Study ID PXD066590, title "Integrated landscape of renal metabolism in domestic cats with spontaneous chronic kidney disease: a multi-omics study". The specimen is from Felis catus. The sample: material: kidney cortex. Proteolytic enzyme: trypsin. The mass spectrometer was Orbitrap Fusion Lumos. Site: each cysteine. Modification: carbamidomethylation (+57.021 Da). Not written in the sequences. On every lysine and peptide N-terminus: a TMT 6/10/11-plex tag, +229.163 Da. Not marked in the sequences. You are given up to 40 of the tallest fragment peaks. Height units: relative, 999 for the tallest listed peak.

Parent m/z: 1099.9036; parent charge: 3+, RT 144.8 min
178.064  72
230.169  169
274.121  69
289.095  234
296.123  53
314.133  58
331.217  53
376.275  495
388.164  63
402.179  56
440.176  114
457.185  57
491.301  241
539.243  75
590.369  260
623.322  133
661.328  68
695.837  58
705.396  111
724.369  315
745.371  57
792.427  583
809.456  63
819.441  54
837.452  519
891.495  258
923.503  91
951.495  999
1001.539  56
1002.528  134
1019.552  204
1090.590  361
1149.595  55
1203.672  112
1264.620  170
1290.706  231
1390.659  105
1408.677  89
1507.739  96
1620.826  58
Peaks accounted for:
376.275,y1+
491.301,y2+
590.369,y3+
705.396,y4+
792.427,y5+
891.495,y6+
1019.552,y7+
1090.590,y8+
1203.672,y9+
1290.706,y10+
331.217,b1+
623.322,b3+
724.369,b4+
837.452,b5+
951.495,b6+
1149.595,b8+
1264.620,b9+
1408.677,b11+
1507.739,b12+
1620.826,b13+
1001.539,y7-H2O+
1002.528,y7-NH3+
819.441,b5-H2O+
1390.659,b11-H2O+
809.456,a5+
923.503,a6+
274.121,int IC
289.095,int CQ
296.123,int PTD-H2O
314.133,int PTD
388.164,int CQV
402.179,int ICQ
230.169,tag ion
Leading candidate: TYETINPTDGSVICQVSLAQVSDVDK
ID confidence: high, 99%
Modified residues: only the fixed ones; Formula: C136[13C]8H235N33[15N]2O50S; Precursor mass error: +1.1 ppm; Share of listed intensity explained: 93%; Bonds covered: 20 of 25; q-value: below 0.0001; Protein match: 10-formyltetrahydrofolate dehydrogenase (ALDH1L1, A0ABI7XFW3); Neutral mass: 3296.689 Da